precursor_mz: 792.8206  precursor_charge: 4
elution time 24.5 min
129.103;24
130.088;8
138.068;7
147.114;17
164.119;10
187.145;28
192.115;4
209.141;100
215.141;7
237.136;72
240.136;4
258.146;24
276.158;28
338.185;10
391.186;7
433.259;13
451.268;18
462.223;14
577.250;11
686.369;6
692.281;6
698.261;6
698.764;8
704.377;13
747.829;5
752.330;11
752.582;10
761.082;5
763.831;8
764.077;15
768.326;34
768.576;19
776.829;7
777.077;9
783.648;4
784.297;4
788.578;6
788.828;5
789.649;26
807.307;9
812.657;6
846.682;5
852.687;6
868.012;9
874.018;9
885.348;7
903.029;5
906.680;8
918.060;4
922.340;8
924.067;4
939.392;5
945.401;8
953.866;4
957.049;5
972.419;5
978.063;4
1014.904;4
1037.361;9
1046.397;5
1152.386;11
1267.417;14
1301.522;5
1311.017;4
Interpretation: HVTLPSS(ph)PRSNTPM(ox)GDKDDDDDDDADEK (0.65) / HVTLPSSPRSNT(ph)PM(ox)GDKDDDDDDDADEK (0.15) / HVTLPS(ph)SPRSNTPM(ox)GDKDDDDDDDADEK (0.10) / HVTLPSSPRS(ph)NTPM(ox)GDKDDDDDDDADEK (0.05)
Too few site-determining ions to place the modification firmly.
Observed mass: 3167.253 Da
Fragment matches (first sequence): y1-H2O at 129.103, y1-NH3 at 130.088, y1 at 147.114, int. TL-CO at 187.145, a2 at 209.141, int. TL at 215.141, b2 at 237.136, y2-H2O at 258.146, y2 at 276.158, b3 at 338.185, y3 at 391.186, b4-H2O at 433.259, b4 at 451.268, y4 at 462.223, y5 at 577.250, y6 at 692.281, y12^2 at 698.261, y12^2 iso1 at 698.764, b7-H3PO4 at 704.377, parent-H3PO4^4 at 768.326, parent-H3PO4^4 iso1 at 768.576, parent-CH4SO^4 at 776.829, parent-CH4SO^4 iso1 at 777.077, parent-NH3^4 at 788.578, parent-NH3^4 iso1 at 788.828, y21^3 at 789.649, y7 at 807.307, b24^3 at 903.029, y24^3 at 906.680, y8 at 922.340, y26^3 at 978.063, y9 at 1037.361, y10 at 1152.386, y11 at 1267.417

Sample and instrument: Proteolysis was carried out with trypsin. Instrument used: Orbitrap Exploris 480. Fragmentation used: HCD.